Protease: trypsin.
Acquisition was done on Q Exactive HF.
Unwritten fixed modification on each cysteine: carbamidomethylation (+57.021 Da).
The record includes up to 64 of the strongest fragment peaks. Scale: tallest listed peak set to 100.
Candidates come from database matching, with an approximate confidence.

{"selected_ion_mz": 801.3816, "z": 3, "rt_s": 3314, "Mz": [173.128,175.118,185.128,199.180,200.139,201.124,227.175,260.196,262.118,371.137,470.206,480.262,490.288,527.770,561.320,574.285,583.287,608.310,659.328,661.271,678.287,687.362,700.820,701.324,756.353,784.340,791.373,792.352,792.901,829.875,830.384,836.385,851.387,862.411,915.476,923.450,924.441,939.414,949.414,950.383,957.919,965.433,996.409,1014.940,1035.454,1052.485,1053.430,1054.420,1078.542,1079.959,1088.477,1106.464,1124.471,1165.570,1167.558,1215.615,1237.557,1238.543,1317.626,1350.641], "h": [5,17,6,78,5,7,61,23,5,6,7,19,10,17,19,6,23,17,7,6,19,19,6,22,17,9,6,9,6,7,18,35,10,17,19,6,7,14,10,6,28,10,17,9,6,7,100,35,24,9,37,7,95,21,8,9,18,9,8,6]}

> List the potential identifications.
LLFNPNHSNQLAGCCDATELK
ID confidence: near certain

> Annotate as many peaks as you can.
185.13 internal LA, 199.18 a2, 227.18 b2, 260.20 y2, 262.12 internal FN, 490.29 y4, 561.32 y5, 574.29 b10-H2O++, 583.29 b10++, 659.33 y6-NH3, 836.39 y7, 949.41 y17-NH3++, 957.92 y17++, 996.41 y8, 1014.94 y18++, 1053.43 y9, 1079.96 y19-NH3++, 1088.48 y19++, 1106.46 y10-H2O, 1124.47 y10, 1165.57 b10, 1237.56 y11

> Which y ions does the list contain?
y2, y4, y5, y7, y8, y9, y10, y11, y17, y18 and y19.

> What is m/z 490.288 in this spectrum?
Ion: y4. m/z: 490.288. Corresponds to the last 4 residues (TELK), charge 1+.

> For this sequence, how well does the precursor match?
Referenced to the computed m/z of 801.3791, the error is +3.1 ppm.

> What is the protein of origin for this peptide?
Methylosome protein 50 (A0A7M7G125), residues 269 to 289.